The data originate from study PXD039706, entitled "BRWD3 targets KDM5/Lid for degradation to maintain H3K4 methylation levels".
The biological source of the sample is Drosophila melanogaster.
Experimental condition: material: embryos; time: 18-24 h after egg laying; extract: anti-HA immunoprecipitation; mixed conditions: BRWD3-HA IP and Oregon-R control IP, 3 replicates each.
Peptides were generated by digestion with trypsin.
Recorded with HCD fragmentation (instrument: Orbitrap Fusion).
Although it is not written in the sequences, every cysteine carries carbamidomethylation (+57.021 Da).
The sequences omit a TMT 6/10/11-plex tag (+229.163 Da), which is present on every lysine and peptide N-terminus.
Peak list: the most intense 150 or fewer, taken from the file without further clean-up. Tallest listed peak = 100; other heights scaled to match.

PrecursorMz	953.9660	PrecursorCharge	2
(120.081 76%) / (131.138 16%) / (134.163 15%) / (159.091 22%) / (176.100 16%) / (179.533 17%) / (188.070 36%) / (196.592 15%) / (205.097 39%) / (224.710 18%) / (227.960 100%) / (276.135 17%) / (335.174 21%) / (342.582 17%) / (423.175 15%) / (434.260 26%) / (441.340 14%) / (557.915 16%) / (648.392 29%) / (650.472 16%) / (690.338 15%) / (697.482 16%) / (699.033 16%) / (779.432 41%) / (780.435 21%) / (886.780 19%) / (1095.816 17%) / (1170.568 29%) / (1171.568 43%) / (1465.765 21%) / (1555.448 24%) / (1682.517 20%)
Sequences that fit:
  GFLTMFEDISGFGAW	90%
Modified residues: only the fixed ones | Formula: C88[13C]4H128N17[15N]O24S | Calculated monoisotopic mass: 1905.9174 Da | Share of listed intensity explained: 38% | Bond coverage: 6 of 14 | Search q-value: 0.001 | Protein match: Anillin (scra, Q9V4P1) | Observed mass: 1905.917 Da
Fragment matches: 120.081 F immonium, 779.432 b5, 205.097 y1, 1170.568 b8, 648.392 b4, 434.260 b2, 159.091 W immonium, 780.435 b5 isotope, 276.135 y2, 131.138 reporter